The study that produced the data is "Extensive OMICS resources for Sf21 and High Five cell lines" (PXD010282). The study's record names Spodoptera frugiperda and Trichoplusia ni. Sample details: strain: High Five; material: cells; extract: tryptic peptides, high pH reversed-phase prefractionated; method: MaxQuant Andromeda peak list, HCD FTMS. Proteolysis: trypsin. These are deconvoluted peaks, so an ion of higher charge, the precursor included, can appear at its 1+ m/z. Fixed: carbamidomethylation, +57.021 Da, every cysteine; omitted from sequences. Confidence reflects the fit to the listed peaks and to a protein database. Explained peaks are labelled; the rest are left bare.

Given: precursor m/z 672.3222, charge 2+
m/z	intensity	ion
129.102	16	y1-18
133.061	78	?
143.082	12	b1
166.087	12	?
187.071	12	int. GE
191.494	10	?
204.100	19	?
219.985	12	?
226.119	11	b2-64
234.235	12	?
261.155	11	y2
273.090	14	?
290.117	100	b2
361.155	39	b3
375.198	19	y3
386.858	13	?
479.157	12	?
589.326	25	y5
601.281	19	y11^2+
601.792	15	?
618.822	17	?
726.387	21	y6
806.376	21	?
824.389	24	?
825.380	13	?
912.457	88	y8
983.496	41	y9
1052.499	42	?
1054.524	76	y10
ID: (carb)-VM(ox)AAGEHTINNK - leaning
Measured neutral mass: 1342.630 Da